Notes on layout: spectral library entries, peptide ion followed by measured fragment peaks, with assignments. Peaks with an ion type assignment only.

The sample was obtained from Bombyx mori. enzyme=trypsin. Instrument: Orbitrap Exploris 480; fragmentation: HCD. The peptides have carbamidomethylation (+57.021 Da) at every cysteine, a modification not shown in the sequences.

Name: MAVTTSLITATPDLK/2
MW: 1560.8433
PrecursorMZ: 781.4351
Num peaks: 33
171.114 5 AV internal
173.130 8 VT-CO internal
175.091 53 a2
183.114 8 VT-H2O internal
185.094 11 PD-CO internal
201.125 18 VT internal
203.086 100 b2
213.088 11 PD internal
215.141 8 IT internal
227.177 4 LI internal
254.151 7 AVT-H2O internal
260.199 41 y2
272.164 7 AVT internal
302.154 25 b3
326.174 11 PDL internal
375.225 8 y3
403.208 15 b4
454.275 6 y4-H2O
472.280 85 y4
486.246 5 b5-H2O
573.333 25 y5
626.355 5 y6-H2O
644.367 19 y6
727.396 7 y7-H2O
745.414 50 y7
840.489 5 y8-H2O
858.500 46 y8
971.585 19 y9
1058.612 35 y10
1159.667 26 y11
1242.701 4 y12-H2O
1260.713 31 y12
1359.774 6 y13
Assignment confidence: 99%

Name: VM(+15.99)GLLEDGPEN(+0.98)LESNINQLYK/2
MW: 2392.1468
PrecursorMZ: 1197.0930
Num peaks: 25
247.113 57 b2
304.135 100 b3
310.178 35 y2
318.150 48 M(+15.99)GL internal
389.224 82 a4
417.220 65 b4
423.264 26 y3
431.235 27 M(+15.99)GLL internal
502.311 22 a5
530.310 18 b5
551.321 17 y4
659.354 16 b6
665.368 55 y5
774.379 17 b7
778.462 20 y6
892.500 21 y7
979.529 57 y8
1108.570 40 y9
1221.655 39 y10
1336.687 25 y11
1562.780 52 y13
1619.806 94 y14
1734.839 58 y15
1863.880 44 y16
1976.962 28 y17
Assignment confidence: 99%

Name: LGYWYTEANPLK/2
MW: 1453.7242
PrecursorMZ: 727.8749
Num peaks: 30
159.093 100 immonium W
171.114 15 b2
183.150 14 PL-CO internal
193.099 7 GY-CO internal
211.146 12 PL internal
221.093 4 GY internal
231.097 4 TE internal
260.199 10 y2
283.145 5 ANP internal
302.136 4 TEA internal
322.157 35 YW-CO internal
325.191 4 NPL internal
334.179 29 b3
339.242 5 y3-H2O
350.152 23 YW internal
357.252 70 y3
407.174 9 GYW internal
416.179 6 TEAN internal
454.271 10 y4-NH3
465.199 4 YTEA internal
471.296 22 y4
492.265 11 a4
520.259 14 b4
542.335 23 y5
683.320 6 b5
772.426 70 y7
917.483 8 y8-H2O
935.490 96 y8
1121.570 41 y9
1341.657 11 y11
Assignment confidence: 99%